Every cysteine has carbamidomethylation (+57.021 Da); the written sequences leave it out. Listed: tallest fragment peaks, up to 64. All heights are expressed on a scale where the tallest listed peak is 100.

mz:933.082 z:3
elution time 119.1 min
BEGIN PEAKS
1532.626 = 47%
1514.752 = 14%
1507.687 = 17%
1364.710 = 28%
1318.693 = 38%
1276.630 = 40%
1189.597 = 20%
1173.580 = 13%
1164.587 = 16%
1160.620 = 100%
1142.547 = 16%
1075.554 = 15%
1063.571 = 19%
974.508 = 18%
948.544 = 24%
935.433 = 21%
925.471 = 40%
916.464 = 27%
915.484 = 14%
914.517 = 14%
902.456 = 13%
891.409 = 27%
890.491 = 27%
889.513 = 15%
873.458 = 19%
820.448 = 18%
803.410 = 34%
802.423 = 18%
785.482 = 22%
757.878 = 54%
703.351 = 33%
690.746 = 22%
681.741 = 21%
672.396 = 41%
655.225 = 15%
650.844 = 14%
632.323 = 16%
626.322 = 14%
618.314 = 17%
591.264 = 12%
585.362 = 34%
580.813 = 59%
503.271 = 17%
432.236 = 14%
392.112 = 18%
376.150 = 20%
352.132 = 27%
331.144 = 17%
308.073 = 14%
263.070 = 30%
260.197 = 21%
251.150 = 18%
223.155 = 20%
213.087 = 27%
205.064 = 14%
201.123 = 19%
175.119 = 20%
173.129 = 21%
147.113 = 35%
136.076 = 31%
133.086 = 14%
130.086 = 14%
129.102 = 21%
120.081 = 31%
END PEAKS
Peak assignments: y1 at 147.11; y2 at 260.20; y5 at 585.36; y6 at 672.40; y7 at 785.48; y8 at 948.54; y9 at 1063.57; y10 at 1160.62; y10^2 at 580.81; y12 at 1318.69; b2 at 263.07; b3 at 392.11; b11^2 at 655.23; b12^2 at 690.75; y1-H2O at 129.10; y1-NH3 at 130.09; y12-H2O^2 at 650.84; b12-H2O^2 at 681.74; PDY internal at 376.15; Imm-Y at 136.08
Top hit: M(+15.99)DETGM(+15.99)VHCDTAVGTPDYISPEVLK
Reliability: very high, 99%
Mods: oxidation on M1 and oxidation on M6
Molecular formula: C117H185N29O44S3
Matched intensity: 39%
From protein: Rho-associated protein kinase 2 (ROCK2, O75116)
Position in protein: 239-263
Species: Homo sapiens
Measured neutral mass: 2796.224 Da

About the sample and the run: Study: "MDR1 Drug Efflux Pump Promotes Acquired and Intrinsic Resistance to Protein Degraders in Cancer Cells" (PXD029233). The sample under study is from Homo sapiens. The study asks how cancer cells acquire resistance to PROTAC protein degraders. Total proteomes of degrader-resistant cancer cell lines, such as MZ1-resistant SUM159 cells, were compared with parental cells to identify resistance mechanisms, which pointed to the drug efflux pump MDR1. Sample details: strain: SUM159; material: cancer cells; resistance: MZ1-resistant; extract: total proteome. The digest was prepared with trypsin. These are HCD spectra.